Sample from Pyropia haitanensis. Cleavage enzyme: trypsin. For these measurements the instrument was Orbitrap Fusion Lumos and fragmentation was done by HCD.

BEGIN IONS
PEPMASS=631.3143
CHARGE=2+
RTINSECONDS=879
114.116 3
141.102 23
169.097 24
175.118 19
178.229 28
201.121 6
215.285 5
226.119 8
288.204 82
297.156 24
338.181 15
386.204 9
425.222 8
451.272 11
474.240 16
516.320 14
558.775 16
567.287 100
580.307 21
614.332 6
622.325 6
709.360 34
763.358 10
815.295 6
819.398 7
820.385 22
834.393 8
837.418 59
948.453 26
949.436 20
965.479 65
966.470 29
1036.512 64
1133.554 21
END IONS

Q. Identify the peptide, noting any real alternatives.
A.
1. GAPAQQEELYR (high, 99%)

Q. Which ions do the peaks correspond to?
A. int AP-CO 141.102, int AP 169.097, y1 175.118, b3 226.119, b4 297.156, y2 338.181, b5 425.222, y3 451.272, y7-H2O²⁺ 474.240, y9-NH3²⁺ 558.775, y9²⁺ 567.287, y4 580.307, y5 709.360, y6-H2O 819.398, y6-NH3 820.385, y6 837.418, y7-NH3 948.453, y7 965.479, y8 1036.512, y9 1133.554

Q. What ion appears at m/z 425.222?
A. m/z 425.222 is assigned as b5, that is, the first 5 residues (GAPAQ), charge 1+.

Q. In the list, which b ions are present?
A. b3, b4 and b5.